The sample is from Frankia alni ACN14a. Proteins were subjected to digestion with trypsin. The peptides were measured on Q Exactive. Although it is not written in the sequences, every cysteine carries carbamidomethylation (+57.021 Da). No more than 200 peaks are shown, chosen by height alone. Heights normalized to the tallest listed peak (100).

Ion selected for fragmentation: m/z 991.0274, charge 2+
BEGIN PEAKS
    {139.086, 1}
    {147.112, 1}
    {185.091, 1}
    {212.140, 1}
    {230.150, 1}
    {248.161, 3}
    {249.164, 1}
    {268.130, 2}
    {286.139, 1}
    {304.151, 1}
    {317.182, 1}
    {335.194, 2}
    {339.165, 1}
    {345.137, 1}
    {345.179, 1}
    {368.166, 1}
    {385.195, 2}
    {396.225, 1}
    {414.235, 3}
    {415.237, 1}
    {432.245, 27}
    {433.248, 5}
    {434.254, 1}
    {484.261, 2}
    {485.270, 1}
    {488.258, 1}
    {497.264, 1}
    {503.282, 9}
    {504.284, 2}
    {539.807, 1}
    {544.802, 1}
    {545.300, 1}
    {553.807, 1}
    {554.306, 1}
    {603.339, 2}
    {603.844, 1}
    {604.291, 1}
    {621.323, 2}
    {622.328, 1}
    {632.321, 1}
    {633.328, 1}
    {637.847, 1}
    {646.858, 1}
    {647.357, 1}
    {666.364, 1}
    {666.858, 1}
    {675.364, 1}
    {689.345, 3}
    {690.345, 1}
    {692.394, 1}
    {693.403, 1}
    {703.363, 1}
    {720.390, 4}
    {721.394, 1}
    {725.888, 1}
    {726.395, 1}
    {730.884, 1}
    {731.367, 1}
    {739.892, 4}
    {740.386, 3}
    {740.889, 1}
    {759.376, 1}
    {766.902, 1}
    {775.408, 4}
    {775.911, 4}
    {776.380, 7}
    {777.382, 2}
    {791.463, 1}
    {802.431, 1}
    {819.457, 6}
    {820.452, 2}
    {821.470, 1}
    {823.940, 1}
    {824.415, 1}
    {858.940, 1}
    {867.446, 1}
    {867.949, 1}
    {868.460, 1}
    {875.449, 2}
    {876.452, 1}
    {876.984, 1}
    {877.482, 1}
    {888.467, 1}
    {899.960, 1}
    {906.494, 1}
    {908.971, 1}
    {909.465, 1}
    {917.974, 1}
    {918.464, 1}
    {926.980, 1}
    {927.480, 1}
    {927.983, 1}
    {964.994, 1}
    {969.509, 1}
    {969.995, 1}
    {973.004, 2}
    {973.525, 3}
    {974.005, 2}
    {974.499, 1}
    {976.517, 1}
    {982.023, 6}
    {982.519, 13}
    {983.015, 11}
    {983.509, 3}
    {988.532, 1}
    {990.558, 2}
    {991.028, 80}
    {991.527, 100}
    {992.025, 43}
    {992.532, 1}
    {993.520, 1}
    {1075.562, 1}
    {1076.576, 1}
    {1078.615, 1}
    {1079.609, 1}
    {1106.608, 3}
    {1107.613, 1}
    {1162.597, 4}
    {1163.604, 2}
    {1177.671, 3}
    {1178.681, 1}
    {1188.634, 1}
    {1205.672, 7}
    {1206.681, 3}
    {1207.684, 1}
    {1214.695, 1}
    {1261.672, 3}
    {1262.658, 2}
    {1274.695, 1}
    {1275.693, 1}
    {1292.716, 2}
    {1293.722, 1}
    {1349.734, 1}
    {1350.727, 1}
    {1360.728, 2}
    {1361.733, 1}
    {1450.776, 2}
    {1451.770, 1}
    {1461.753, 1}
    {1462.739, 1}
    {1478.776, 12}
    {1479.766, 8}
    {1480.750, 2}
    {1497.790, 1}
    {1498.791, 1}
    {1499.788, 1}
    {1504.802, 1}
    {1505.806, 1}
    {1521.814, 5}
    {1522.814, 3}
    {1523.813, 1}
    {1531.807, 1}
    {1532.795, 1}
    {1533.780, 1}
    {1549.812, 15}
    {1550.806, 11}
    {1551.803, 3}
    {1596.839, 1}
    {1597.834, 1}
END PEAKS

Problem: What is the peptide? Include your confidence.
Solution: NNRVHVVSSLVSGEAPSTK, probability 0.99

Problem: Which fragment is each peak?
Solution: 147.112 y1+, 185.091 internal PS, 230.150 y2-H2O+, 248.161 y2+, 249.164 y2+ iso1, 268.130 internal PST-H2O, 286.139 internal PST, 317.182 y3-H2O+, 335.194 y3+, 368.166 b3-NH3+, 385.195 b3+, 414.235 y4-H2O+, 415.237 y4-H2O+ iso1, 432.245 y4+, 433.248 y4+ iso1, 434.254 y4+ iso2, 484.261 b4+, 488.258 b9-H2O++, 497.264 b9++, 503.282 y5+, 504.284 y5+ iso1, 544.802 b10-H2O++, 545.300 b10-H2O++ iso1, 553.807 b10++, 554.306 b10++ iso1, 603.339 b11++, 603.844 b11++ iso1, 604.291 b5-NH3+, 621.323 b5+, 622.328 b5+ iso1, 632.321 y6+, 633.328 y6+ iso1, 637.847 b12-H2O++, 646.858 b12++, 647.357 b12++ iso1, 666.364 b13-H2O++, 666.858 b13-NH3++, 675.364 b13++, 689.345 y7+, 690.345 y7+ iso1, 692.394 a6+, 693.403 a6+ iso1, 703.363 b6-NH3+, 720.390 b6+, 721.394 b6+ iso1, 730.884 b14-H2O++, 731.367 b14-NH3++, 739.892 b14++, 766.902 b15-NH3++, 775.408 b15++, 775.911 b15++ iso1, 776.380 y8+, 777.382 y8+ iso1, 791.463 a7+, 802.431 b7-NH3+, 819.457 b7+, 823.940 b16++, 858.940 b17-NH3++, 867.446 b17++, 867.949 b17++ iso1, 875.449 y9+, 876.452 y9+ iso1, 876.984 y17++, 877.482 y17++ iso1, 906.494 b8+, 908.971 b18-H2O++, 909.465 b18-NH3++, 917.974 b18++, 982.023 parent-H2O++, 982.519 parent-NH3++, 983.015 parent-NH3++ iso1, 983.509 parent-NH3++ iso2, 988.532 y10+, 991.028 parent++, 991.527 parent++ iso1, 992.025 parent++ iso2, 992.532 parent++ iso3, 993.520 b9+, 1075.562 y11+, 1078.615 a10+, 1079.609 a10+ iso1, 1106.608 b10+, 1107.613 b10+ iso1, 1162.597 y12+, 1163.604 y12+ iso1, 1188.634 b11-NH3+, 1205.672 b11+, 1206.681 b11+ iso1, 1207.684 b11+ iso2, 1261.672 y13+, 1274.695 b12-H2O+, 1275.693 b12-H2O+ iso1, 1292.716 b12+, 1293.722 b12+ iso1, 1349.734 b13+, 1350.727 b13+ iso1, 1360.728 y14+, 1361.733 y14+ iso1, 1450.776 a14+, 1451.770 a14+ iso1, 1461.753 b14-NH3+, 1478.776 b14+, 1480.750 y15-NH3+, 1497.790 y15+, 1498.791 y15+ iso1, 1499.788 y15+ iso2, 1521.814 a15+, 1522.814 a15+ iso1, 1523.813 a15+ iso2, 1531.807 b15-H2O+, 1532.795 b15-NH3+, 1549.812 b15+, 1550.806 b15+ iso1, 1551.803 b15+ iso2, 1596.839 y16+, 1597.834 y16+ iso1

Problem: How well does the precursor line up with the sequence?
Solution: From the calculated m/z, 991.0267, an error of +0.7 ppm follows.

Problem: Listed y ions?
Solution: y1, y2, y3, y4, y5, y6, y7, y8, y9, y10, y11, y12, y13, y14, y15, y16 and y17.